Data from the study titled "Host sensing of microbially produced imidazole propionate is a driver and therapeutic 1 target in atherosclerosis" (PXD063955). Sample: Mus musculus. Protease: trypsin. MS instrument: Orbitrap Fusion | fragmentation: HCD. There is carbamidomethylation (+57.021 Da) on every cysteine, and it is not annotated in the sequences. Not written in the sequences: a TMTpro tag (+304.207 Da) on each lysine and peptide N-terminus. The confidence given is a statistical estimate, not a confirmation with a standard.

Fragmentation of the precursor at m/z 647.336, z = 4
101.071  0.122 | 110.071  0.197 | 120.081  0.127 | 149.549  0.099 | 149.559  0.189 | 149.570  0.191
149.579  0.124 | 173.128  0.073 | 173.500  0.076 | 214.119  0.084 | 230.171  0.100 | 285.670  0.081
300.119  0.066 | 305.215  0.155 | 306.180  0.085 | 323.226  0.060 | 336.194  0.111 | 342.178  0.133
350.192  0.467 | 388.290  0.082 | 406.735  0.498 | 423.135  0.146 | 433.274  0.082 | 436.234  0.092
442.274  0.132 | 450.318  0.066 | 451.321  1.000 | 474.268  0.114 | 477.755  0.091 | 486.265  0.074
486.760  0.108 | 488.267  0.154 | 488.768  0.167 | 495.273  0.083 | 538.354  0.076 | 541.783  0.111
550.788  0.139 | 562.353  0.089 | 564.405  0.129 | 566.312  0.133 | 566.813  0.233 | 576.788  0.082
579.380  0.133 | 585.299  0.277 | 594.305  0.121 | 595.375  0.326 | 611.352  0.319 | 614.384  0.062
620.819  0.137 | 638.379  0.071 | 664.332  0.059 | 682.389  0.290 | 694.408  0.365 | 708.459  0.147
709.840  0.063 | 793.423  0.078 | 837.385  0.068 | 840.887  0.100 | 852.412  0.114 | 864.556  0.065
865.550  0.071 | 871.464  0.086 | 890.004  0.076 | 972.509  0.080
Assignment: HVDTNTQSACFDVIDQK
Estimated probability: 0.99
Formula: C98[13C]14H178N26[15N]4O37S
Monoisotopic mass: 2585.3041 Da
Explained intensity: 41%
Bonds covered: 10 of 16
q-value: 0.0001
From protein: Protein PRRC2C (Prrc2c, Q3TLH4)
Explained peaks:
101.071  0.122 imm. Q | 110.071  0.197 imm. H | 120.081  0.127 imm. F | 149.549  0.099 none | 149.559  0.189 none | 149.570  0.191 none
149.579  0.124 none | 173.128  0.073 none | 173.500  0.076 none | 214.119  0.084 none | 230.171  0.100 none | 285.670  0.081 none
300.119  0.066 none | 305.215  0.155 tag ion | 306.180  0.085 none | 323.226  0.060 none | 336.194  0.111 none | 342.178  0.133 none
350.192  0.467 none | 388.290  0.082 none | 406.735  0.498 none | 423.135  0.146 int. CFD | 433.274  0.082 none | 436.234  0.092 b5(2+)
442.274  0.132 b1 | 450.318  0.066 none | 451.321  1.000 y1 | 474.268  0.114 none | 477.755  0.091 b6-18(2+) | 486.265  0.074 none
486.760  0.108 b6(2+) | 488.267  0.154 none | 488.768  0.167 none | 495.273  0.083 none | 538.354  0.076 none | 541.783  0.111 b7-18(2+)
550.788  0.139 b7(2+) | 562.353  0.089 y2-17 | 564.405  0.129 none | 566.312  0.133 none | 566.813  0.233 none | 576.788  0.082 none
579.380  0.133 y2 | 585.299  0.277 b8-18(2+) | 594.305  0.121 b8(2+) | 595.375  0.326 none | 611.352  0.319 none | 614.384  0.062 none
620.819  0.137 b9-18(2+) | 638.379  0.071 none | 664.332  0.059 none | 682.389  0.290 none | 694.408  0.365 y3 | 708.459  0.147 none
709.840  0.063 b10(2+) | 793.423  0.078 none | 837.385  0.068 none | 840.887  0.100 b12(2+) | 852.412  0.114 none | 864.556  0.065 none
865.550  0.071 none | 871.464  0.086 b5 | 890.004  0.076 none | 972.509  0.080 b6